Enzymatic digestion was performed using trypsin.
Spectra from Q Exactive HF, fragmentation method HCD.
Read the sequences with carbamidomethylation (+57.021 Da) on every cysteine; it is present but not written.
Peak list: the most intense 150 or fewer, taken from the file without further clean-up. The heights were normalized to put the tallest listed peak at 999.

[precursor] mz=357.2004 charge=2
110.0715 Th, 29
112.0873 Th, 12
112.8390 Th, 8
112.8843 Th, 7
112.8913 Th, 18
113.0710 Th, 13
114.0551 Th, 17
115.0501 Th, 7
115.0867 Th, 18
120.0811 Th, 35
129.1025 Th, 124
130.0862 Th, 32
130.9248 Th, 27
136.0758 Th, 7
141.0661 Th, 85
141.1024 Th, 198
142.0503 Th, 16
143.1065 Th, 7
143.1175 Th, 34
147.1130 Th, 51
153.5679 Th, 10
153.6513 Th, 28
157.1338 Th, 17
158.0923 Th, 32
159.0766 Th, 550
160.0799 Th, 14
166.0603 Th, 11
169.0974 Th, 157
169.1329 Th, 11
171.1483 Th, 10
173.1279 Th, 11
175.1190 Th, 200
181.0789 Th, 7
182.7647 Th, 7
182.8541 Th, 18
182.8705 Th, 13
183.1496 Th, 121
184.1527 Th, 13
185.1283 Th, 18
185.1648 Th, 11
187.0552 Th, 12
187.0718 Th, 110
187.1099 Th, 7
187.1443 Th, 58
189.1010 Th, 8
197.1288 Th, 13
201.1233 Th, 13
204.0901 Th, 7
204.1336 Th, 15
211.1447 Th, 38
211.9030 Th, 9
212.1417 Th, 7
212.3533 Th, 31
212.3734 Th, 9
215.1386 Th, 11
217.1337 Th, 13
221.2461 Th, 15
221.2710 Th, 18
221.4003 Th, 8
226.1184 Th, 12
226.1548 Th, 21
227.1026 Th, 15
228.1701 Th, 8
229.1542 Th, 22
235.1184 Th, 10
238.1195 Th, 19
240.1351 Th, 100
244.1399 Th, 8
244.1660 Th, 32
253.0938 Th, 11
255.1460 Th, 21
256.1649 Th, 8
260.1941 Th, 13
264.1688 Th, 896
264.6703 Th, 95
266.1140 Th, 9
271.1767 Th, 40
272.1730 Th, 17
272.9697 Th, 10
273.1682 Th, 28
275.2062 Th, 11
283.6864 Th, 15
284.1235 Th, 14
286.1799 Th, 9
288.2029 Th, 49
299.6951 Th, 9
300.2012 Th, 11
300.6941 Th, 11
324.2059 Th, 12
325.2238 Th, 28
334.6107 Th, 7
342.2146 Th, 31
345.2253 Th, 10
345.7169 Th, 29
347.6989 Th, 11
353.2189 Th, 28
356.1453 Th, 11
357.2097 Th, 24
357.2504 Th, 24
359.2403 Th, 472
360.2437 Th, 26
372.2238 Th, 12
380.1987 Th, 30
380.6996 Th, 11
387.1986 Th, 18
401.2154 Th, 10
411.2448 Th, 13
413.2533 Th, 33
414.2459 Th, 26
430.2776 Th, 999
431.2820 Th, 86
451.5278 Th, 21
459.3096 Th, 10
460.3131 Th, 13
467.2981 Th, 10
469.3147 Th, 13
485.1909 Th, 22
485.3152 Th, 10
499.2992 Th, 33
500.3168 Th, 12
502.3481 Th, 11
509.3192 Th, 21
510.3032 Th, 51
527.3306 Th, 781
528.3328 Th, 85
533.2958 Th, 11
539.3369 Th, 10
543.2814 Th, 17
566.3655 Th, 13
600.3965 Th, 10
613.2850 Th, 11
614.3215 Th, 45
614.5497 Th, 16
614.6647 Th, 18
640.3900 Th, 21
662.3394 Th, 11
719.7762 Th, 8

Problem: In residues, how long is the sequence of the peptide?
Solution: It has 7 residues.

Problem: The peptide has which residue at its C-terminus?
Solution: R, arginine.

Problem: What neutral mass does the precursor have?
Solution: It comes to 712.386 Da, via (m/z − 1.00728) × 2.

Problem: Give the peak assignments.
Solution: y1 +R at 175.1190, y2 +I at 288.2029, y3 +A at 359.2403, y4 +A at 430.2776, y5 +P at 527.3306, y5++ at 264.1688, b2 +DA at 187.0718, b3 +P at 284.1235, y1-NH3 at 158.0923, y2-NH3 at 271.1767, y3-NH3 at 342.2146, y4-NH3 at 413.2533, y5-NH3 at 510.3032, b3-H2O at 266.1140, a2 at 159.0766, internal AP-CO at 141.1024, internal AI-CO at 157.1338, internal AP at 169.0974, internal AI at 185.1283, internal APA at 240.1351, internal AAI at 256.1649, internal PAAI at 353.2189, Imm-R-NH3 at 112.0873, a2 isotope at 160.0799, y5++ isotope at 264.6703, y3 isotope at 360.2437, y4 isotope at 431.2820, y5 isotope at 528.3328

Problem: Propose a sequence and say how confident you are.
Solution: DAPAAIR
ID confidence: very high
Other contenders: nothing close

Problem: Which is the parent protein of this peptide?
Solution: ATP-dependent molecular chaperone HSC82 (HSC82, P15108), residues 569 to 575; it is shared, with other genes numbering 1.

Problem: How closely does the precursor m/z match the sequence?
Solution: The m/z calculates to 357.2007, so the error is -0.8 ppm.